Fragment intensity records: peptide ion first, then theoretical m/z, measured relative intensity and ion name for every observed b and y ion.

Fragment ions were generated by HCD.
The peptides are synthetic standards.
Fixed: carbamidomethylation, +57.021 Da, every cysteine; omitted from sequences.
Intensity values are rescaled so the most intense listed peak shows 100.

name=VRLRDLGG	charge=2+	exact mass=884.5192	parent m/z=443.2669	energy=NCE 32
133.061 / 32 [y2], 246.145 / 3 [y3], 256.177 / 7 [b2], 263.185 / 10 [b4++], 320.698 / 100 [b5++], 377.240 / 6 [b6++],
393.733 / 10 [y7++], 405.751 / 6 [b7++], 517.273 / 11 [y5], 630.357 / 50 [y6]

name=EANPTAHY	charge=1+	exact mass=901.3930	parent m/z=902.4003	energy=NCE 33
315.130 / 19 [b3], 319.140 / 100 [y2], 390.177 / 24 [y3], 513.230 / 7 [b5], 584.267 / 10 [b6], 588.278 / 67 [y5],
702.321 / 12 [y6], 721.326 / 25 [b7]

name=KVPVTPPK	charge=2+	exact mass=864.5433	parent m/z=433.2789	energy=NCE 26
228.171 / 14 [b2], 244.166 / 2 [y2], 319.697 / 27 [y6++], 341.218 / 23 [y3], 442.266 / 9 [y4], 525.340 / 1 [b5],
541.334 / 2 [y5], 638.387 / 100 [y6], 737.456 / 8 [y7]

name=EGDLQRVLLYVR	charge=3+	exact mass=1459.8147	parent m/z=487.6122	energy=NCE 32
175.119 / 26 [y1], 187.071 / 1 [b2], 219.129 / 2 [y3++], 274.187 / 15 [y2], 275.671 / 3 [y4++], 302.098 / 1 [b3],
437.251 / 68 [y3], 459.798 / 38 [y7++], 523.827 / 73 [y8++], 550.335 / 100 [y4], 580.369 / 33 [y9++], 637.883 / 22 [y10++],
663.419 / 34 [y5], 666.393 / 25 [y11++], 699.342 / 2 [b6], 762.487 / 6 [y6], 798.410 / 2 [b7]

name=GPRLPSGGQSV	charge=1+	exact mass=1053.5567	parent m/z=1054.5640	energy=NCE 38
155.081 / 10 [b2], 311.183 / 100 [b3], 424.267 / 23 [b4], 631.305 / 83 [y7], 722.394 / 12 [b8], 744.389 / 8 [y8],
850.453 / 10 [b9], 900.490 / 12 [y9], 937.485 / 13 [b10]

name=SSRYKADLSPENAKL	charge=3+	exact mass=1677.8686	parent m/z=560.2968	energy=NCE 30
132.102 / 24 [y1], 175.071 / 3 [b2], 260.197 / 32 [y2], 331.172 / 9 [b3], 331.234 / 8 [y3], 336.190 / 46 [y6++],
347.188 / 16 [b6++], 379.706 / 14 [y7++], 404.701 / 59 [b7++], 445.277 / 13 [y4], 461.243 / 29 [b8++], 504.759 / 55 [b9++],
553.285 / 6 [b10++], 574.320 / 11 [y5], 617.807 / 29 [b11++], 622.331 / 18 [b5], 671.372 / 100 [y6], 674.828 / 41 [b12++],
693.368 / 19 [b6], 710.347 / 62 [b13++], 758.404 / 40 [y7], 774.394 / 14 [b14++], 808.395 / 26 [b7], 871.488 / 14 [y8],
921.479 / 15 [b8], 986.515 / 4 [y9], 1008.511 / 21 [b9]

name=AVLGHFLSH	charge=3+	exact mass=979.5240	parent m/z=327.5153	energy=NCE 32
156.077 / 100 [y1], 171.113 / 15 [b2], 243.109 / 63 [y2], 320.664 / 53 [y5++], 349.174 / 34 [y6++], 356.193 / 21 [y3],
405.716 / 11 [y7++], 503.261 / 42 [y4], 640.320 / 4 [y5], 697.342 / 9 [y6]

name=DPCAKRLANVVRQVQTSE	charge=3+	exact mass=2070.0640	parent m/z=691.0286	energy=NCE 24
148.060 / 75 [y1], 235.092 / 100 [y2], 336.140 / 50 [y3], 804.444 / 50 [b14++], 849.984 / 50 [y15++], 868.473 / 100 [b15++],
918.997 / 75 [b16++], 962.513 / 50 [b17++]